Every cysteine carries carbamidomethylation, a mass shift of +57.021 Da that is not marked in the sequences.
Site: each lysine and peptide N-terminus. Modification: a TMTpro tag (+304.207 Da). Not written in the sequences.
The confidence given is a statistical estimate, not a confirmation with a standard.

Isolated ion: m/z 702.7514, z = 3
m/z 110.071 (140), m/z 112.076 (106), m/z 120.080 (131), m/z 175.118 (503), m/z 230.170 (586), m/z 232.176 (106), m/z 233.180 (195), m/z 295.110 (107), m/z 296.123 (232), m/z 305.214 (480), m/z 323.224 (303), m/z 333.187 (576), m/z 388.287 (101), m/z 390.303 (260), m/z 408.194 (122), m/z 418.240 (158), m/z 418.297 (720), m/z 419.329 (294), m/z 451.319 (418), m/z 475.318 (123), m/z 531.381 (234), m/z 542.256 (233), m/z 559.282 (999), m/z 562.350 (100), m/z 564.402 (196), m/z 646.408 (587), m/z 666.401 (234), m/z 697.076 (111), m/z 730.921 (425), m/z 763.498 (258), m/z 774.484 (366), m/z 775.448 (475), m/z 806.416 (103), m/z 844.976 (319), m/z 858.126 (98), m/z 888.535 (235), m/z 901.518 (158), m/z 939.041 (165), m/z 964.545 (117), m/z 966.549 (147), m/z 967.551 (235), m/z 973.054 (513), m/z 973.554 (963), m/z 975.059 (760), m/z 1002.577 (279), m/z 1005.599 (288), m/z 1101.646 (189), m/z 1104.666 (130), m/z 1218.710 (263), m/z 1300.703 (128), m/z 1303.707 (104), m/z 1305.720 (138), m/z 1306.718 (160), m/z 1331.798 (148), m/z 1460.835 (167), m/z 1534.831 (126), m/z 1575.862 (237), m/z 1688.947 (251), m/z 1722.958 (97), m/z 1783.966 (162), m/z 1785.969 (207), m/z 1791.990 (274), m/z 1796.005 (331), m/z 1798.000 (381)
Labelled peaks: 175.118 -> y1, 333.187 -> y3, 1005.599 -> y6, 1104.666 -> y7, 1218.710 -> y8, 1331.798 -> y9, 666.401 -> y9^2, 1460.835 -> y10, 730.921 -> y10^2, 1575.862 -> y11, 1688.947 -> y12, 844.976 -> y12^2, 418.297 -> b1, 531.381 -> b2, 646.408 -> b3, 775.448 -> b4, 888.535 -> b5, 1002.577 -> b6, 1101.646 -> b7, 390.303 -> a1, 697.076 -> p-NH3^3, 305.214 -> whole tag
First choice: IIDELNVKPE[+14.0157]GTR
Assignment confidence: 50%

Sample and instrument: Material from Homo sapiens was analysed. Enzymatic digestion was performed using trypsin. Acquired on Orbitrap Exploris 480 with HCD.